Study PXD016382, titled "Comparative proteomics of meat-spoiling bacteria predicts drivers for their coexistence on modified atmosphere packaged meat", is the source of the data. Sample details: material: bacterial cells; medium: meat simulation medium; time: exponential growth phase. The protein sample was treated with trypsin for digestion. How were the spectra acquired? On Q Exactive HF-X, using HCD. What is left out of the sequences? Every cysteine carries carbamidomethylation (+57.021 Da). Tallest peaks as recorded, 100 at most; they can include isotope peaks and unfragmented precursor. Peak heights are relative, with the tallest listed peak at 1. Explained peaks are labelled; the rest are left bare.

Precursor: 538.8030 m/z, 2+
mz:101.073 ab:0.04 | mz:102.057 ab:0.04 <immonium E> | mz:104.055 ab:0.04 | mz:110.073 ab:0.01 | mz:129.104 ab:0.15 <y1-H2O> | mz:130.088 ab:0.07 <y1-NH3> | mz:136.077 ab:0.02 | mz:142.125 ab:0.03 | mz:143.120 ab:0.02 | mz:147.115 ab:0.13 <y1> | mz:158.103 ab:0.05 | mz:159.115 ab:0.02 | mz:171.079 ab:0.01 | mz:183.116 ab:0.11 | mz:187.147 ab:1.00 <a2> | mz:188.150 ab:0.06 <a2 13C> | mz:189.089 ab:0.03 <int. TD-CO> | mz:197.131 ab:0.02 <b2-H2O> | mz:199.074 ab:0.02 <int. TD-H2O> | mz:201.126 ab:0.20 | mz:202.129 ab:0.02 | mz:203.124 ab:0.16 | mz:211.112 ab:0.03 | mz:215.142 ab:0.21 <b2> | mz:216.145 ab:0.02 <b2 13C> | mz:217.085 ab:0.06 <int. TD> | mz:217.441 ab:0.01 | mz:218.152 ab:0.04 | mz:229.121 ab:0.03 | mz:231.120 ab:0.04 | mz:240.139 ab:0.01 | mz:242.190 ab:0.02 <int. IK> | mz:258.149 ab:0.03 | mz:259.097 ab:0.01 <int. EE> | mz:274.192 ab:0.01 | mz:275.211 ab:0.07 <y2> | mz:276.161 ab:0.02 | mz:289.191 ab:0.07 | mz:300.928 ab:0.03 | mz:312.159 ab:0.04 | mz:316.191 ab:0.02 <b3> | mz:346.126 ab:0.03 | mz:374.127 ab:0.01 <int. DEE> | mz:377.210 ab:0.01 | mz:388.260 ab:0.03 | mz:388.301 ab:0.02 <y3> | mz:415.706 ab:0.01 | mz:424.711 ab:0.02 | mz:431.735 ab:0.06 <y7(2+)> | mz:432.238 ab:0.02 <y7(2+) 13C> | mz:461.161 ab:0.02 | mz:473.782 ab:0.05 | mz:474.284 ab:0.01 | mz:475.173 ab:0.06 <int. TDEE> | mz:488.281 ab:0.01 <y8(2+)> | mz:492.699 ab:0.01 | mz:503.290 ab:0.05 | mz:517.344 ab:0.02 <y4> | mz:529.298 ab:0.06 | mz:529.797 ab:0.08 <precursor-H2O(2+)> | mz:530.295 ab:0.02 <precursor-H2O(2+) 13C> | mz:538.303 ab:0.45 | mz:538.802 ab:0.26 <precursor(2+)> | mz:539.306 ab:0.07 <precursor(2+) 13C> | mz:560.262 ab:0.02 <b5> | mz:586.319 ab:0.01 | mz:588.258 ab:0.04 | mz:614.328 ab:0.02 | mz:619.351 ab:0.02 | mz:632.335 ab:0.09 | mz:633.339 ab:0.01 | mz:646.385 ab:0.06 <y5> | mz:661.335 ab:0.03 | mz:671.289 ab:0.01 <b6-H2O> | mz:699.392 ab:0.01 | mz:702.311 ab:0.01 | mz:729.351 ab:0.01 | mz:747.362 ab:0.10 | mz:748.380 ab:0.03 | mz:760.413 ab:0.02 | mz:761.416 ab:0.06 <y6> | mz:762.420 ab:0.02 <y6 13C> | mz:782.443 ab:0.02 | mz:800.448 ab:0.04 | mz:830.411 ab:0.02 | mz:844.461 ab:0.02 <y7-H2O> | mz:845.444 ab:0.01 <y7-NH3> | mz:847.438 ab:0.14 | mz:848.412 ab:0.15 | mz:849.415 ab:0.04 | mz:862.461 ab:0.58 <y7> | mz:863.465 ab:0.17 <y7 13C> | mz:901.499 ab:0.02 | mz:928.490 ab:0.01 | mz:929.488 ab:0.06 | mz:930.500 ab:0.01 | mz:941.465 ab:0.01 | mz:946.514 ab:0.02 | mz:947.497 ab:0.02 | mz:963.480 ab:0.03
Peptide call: TITDEEIKK
Probability correct: 0.99
PTMs: none
Molecular formula: C46H81N11O18
Calculated mass: 1075.5761 Da
Mass error: +14.2 ppm
Backbone bonds with an ion: 8 of 8
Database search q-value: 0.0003
From protein: ABC transporter ATP-binding protein (RAK27_10390, A0AAW9K749)
Protein positions: 109-117
Observed mass: 1075.591 Da
Order taken from the database: none
Looks chimeric with: EVTDEDVAAK [z=2] - 218.152 y2 | 229.121 b2 | 289.191 y3 | 388.260 y4 | 503.290 y5 | 632.335 y6 | 747.362 y7 | 848.412 y8